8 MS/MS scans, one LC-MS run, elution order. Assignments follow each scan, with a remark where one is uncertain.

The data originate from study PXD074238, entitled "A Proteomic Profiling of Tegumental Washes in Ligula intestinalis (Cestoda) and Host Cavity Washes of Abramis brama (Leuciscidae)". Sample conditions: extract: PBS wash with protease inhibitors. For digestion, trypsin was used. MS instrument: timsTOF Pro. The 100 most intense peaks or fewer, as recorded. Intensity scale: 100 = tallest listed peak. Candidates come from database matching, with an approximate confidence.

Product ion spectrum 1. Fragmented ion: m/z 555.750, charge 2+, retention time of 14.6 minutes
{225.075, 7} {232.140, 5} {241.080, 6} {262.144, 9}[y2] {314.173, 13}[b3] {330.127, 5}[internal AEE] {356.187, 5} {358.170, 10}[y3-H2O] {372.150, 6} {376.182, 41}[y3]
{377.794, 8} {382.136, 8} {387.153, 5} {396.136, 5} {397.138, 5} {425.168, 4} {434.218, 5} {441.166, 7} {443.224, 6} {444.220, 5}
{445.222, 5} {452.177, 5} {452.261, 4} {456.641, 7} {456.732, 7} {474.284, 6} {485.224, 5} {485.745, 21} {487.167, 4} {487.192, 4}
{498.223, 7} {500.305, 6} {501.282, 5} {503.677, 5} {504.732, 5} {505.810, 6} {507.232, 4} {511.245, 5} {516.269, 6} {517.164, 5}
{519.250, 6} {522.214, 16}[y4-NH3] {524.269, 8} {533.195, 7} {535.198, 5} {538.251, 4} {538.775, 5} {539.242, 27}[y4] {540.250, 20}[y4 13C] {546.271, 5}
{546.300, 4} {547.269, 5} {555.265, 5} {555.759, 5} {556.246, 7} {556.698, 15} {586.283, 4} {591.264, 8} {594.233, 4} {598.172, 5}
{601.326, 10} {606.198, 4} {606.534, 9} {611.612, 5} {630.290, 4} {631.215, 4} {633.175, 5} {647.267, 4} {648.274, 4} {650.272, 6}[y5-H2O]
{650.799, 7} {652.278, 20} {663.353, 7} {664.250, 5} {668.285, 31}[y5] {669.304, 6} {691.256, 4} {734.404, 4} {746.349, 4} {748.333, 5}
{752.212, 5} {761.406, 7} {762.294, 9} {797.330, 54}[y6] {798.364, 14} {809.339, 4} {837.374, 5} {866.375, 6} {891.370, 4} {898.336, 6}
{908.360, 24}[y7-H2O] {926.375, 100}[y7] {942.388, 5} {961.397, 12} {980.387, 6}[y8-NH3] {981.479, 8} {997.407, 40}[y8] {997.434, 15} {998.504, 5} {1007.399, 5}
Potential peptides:
* IAEEQ(deam)YNDK	confident
Matched intensity: 43%

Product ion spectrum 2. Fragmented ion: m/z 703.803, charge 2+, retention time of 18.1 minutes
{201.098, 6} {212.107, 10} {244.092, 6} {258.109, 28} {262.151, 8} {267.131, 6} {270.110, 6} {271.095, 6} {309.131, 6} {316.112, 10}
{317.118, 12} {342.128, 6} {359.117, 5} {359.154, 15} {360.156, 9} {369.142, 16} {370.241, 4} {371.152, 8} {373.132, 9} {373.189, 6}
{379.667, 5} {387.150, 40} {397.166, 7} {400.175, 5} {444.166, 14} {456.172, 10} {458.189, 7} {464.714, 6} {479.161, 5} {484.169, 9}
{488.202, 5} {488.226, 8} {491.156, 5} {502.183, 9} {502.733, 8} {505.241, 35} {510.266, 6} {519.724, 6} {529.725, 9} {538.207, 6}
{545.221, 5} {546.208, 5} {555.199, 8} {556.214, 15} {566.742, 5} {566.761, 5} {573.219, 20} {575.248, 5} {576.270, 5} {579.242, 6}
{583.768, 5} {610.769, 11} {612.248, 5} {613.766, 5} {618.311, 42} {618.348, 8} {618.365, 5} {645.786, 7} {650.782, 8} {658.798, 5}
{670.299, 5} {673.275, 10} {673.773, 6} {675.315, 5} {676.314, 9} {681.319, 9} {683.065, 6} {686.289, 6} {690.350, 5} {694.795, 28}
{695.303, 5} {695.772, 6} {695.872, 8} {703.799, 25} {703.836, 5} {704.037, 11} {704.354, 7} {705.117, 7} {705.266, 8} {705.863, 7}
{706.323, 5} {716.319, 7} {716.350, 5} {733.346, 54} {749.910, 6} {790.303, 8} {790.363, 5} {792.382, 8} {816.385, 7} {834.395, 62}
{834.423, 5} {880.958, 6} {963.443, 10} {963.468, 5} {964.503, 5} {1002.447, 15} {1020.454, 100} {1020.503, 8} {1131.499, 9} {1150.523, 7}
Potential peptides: no peptide assigned

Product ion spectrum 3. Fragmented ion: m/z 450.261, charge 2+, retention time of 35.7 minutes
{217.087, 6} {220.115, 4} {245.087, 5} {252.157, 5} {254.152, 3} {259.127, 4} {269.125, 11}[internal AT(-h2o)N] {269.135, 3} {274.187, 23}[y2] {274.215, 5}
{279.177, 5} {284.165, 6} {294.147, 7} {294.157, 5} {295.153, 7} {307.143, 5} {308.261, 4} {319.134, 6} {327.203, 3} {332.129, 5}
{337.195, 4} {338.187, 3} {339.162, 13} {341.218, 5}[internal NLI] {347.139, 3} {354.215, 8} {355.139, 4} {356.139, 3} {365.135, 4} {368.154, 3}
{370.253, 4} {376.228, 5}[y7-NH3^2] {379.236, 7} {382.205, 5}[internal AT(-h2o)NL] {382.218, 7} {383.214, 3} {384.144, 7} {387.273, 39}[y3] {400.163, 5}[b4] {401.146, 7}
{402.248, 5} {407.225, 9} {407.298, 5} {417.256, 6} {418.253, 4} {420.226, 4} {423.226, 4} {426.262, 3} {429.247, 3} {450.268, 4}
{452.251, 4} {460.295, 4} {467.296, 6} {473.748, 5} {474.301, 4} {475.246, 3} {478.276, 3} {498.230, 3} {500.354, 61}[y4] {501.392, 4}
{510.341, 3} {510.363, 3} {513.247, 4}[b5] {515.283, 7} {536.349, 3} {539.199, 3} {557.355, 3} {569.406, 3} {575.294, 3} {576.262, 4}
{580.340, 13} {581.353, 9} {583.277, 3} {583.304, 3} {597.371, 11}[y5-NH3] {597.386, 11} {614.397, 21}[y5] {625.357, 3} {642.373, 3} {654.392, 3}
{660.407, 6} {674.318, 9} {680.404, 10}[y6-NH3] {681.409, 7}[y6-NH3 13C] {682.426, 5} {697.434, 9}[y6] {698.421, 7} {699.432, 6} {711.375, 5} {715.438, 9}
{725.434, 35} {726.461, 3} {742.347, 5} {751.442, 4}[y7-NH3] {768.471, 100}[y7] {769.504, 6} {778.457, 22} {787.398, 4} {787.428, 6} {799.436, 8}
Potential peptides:
* MAT(-h2o)NLIVR	probable
Matched intensity: 41%

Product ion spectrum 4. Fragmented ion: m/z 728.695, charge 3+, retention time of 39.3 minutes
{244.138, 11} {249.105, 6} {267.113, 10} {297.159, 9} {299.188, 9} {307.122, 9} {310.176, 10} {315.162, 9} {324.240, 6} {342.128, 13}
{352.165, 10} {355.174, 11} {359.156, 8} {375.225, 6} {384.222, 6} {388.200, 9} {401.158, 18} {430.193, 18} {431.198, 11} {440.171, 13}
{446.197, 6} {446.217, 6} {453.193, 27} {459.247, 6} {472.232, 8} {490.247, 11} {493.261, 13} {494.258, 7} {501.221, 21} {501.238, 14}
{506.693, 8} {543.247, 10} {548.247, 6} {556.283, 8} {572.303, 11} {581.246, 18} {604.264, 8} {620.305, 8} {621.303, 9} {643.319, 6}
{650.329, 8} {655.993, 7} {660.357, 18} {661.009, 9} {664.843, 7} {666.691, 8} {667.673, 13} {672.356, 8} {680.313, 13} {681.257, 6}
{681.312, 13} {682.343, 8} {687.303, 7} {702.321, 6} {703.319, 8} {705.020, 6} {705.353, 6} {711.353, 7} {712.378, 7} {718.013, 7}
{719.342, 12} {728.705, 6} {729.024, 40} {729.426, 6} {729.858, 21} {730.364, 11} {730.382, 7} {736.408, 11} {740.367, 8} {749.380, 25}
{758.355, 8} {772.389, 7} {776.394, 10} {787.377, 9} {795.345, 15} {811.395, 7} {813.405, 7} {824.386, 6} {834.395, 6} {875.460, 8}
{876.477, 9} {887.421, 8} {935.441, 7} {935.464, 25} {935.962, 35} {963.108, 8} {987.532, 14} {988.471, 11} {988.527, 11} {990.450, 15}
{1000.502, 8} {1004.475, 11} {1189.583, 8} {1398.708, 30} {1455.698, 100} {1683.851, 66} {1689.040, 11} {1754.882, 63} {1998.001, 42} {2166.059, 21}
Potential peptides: unassigned

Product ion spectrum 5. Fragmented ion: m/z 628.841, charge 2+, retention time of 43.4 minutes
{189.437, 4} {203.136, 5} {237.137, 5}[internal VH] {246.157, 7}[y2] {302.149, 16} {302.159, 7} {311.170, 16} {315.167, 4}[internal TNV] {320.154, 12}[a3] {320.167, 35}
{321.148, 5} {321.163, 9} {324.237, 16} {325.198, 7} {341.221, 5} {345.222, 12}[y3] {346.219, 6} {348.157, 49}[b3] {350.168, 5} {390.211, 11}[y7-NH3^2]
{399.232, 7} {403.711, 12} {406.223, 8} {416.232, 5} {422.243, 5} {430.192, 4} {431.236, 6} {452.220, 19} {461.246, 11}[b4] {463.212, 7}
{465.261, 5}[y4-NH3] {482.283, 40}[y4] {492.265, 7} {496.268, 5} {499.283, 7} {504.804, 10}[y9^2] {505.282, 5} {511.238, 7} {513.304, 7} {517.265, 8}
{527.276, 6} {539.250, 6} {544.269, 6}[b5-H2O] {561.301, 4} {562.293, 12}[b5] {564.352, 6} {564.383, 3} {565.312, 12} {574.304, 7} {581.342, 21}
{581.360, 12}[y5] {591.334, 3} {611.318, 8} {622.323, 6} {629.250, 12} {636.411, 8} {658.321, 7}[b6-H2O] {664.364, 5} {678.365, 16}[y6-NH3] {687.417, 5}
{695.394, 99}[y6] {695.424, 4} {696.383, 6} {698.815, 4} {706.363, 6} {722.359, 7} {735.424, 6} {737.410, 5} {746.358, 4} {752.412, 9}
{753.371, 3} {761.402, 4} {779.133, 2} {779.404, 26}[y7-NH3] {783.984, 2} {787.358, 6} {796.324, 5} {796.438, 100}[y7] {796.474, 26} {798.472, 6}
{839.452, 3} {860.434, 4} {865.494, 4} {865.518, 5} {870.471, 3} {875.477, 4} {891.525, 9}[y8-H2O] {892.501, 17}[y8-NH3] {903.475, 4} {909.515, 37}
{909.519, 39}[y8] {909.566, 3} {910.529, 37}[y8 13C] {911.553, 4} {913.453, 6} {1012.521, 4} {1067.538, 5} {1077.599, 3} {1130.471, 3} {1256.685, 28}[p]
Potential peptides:
* (fo)-YGVITNVHVAR	probable
Matched intensity: 50%

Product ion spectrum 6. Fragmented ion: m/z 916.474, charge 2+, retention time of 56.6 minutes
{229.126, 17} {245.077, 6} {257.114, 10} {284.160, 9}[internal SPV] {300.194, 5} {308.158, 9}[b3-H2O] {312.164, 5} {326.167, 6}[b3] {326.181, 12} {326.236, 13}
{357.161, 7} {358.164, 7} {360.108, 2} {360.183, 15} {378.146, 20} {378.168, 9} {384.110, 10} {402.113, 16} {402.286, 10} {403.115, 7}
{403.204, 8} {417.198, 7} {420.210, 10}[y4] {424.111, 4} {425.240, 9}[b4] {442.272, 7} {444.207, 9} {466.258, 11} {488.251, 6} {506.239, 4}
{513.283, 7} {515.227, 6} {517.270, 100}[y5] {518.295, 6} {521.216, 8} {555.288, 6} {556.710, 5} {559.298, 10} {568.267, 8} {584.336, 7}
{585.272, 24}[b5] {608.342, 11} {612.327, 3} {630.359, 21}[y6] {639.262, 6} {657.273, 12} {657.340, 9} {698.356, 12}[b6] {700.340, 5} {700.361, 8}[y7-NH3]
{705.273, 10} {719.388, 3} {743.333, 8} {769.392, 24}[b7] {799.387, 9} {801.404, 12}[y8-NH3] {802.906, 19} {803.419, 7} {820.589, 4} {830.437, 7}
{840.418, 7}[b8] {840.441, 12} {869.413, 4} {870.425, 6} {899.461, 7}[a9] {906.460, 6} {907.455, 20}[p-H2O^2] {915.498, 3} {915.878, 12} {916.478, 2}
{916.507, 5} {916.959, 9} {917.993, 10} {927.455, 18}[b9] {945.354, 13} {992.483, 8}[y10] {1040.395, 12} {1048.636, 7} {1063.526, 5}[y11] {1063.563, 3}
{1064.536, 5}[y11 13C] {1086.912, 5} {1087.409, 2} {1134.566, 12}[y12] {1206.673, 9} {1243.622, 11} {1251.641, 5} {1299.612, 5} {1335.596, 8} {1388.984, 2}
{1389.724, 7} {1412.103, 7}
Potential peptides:
* (fo)-ISPVC(cam)LAASSTSIPSGTR	probable
Matched intensity: 36%

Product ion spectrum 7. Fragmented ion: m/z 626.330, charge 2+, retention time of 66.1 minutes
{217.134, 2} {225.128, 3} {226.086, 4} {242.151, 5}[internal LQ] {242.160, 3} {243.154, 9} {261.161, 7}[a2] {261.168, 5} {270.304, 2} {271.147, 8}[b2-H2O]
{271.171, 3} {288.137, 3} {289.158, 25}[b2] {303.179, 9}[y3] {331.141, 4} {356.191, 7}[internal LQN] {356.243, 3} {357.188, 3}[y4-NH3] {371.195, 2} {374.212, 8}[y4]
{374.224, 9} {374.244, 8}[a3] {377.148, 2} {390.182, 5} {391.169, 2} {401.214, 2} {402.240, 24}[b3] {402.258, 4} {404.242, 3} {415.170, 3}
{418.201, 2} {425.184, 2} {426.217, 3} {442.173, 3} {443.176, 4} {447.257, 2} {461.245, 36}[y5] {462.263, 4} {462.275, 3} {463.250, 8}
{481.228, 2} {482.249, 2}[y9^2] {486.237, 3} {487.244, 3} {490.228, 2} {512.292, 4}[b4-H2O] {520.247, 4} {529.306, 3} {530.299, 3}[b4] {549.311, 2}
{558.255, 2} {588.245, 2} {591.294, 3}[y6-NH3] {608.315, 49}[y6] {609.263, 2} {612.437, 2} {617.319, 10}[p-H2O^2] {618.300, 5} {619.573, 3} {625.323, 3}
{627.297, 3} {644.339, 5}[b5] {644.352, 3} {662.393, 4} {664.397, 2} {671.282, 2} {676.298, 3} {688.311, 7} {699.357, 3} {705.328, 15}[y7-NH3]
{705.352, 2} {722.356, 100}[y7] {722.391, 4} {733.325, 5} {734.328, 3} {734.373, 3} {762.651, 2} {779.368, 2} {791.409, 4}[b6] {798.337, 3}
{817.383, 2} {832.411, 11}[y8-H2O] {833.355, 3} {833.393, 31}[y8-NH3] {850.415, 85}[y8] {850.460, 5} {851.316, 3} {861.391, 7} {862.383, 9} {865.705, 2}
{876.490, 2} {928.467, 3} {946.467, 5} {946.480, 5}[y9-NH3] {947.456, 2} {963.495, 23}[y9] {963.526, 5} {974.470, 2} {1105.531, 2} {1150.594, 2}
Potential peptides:
* (fo)-LFLQNFSAGAR	probable
Matched intensity: 66%

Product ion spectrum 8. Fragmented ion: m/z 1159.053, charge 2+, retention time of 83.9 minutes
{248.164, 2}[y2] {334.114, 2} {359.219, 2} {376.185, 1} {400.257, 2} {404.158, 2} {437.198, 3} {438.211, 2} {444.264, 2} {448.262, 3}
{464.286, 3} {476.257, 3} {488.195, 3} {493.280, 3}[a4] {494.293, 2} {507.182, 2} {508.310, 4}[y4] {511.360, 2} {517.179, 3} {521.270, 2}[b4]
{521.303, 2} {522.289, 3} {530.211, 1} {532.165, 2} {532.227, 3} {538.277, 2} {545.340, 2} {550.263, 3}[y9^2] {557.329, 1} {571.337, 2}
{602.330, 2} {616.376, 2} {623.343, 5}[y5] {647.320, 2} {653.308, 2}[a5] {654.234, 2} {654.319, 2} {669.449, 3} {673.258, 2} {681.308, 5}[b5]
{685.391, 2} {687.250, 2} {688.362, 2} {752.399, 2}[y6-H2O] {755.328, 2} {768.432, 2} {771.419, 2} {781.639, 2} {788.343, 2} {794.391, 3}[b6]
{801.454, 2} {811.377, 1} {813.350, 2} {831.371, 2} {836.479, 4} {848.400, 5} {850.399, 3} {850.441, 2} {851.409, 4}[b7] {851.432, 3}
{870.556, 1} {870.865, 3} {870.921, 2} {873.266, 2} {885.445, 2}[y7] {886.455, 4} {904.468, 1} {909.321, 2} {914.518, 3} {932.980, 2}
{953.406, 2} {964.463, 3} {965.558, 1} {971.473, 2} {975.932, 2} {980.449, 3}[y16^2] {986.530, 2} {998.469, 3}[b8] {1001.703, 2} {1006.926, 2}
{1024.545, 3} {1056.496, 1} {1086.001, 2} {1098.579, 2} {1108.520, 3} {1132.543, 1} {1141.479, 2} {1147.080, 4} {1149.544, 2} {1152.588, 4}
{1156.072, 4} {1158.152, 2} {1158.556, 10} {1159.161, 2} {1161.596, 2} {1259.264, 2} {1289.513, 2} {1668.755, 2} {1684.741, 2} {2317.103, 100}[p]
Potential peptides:
* FPLYC(cam)LGFGYDVN(deam)FDFLTK	likely
* FPLYC(cam)LGFGYDVNFDFLTK via the M+1 peak	unlikely
A deamidated peptide is hard to tell from a heavier isotope of the unmodified one.